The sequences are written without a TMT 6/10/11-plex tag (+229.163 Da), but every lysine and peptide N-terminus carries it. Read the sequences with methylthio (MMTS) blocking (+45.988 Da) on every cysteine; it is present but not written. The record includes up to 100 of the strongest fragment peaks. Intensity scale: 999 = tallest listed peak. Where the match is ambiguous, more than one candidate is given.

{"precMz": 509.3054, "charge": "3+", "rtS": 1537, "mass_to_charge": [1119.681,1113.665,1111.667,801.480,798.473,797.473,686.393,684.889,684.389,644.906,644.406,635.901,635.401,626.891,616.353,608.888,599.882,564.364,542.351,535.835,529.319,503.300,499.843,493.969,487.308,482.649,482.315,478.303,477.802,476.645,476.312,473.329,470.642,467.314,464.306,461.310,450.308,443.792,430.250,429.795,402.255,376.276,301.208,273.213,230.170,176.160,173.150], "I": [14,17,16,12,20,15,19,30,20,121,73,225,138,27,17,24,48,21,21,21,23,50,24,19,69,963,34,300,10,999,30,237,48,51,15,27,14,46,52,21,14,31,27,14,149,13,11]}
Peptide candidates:
1. AEVKS(ph)PK (confidence 99%)
PTMs: phosphorylation on S5; Mass error: +3.8 ppm; From protein: AHNAK nucleoprotein (Ahnak, E9Q616); Residues: 4853-4859
Fragment ions:
prec-H3PO4 3+: 476.645
b5-H3PO4 2+: 478.303
y2: 473.329
whole tag: 230.170
b2: 430.250
prec-H2O 3+: 503.300
b4 2+: 443.792
y1: 376.276
b1: 301.208
y5-H3PO4 2+: 499.843
b3: 529.319
y6-H3PO4 2+: 564.364
y3-H3PO4: 542.351
y4-H3PO4 2+: 450.308
a2: 402.255
a1: 273.213

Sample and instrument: Sampled organism(s): Mus musculus. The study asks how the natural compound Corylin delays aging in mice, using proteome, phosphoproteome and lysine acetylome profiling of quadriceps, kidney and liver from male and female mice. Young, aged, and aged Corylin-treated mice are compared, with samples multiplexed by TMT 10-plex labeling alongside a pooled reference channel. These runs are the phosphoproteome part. Conditions of this sample: strain: C57BL/6J; material: quadriceps muscle; extract: TiO2 phosphopeptide enrichment (acetyl-lysine flow-through); sex: male; mixed groups: young, aged, aged + Corylin, pooled reference. Proteolytic enzyme: trypsin. Analysis was carried out on Orbitrap Fusion Lumos.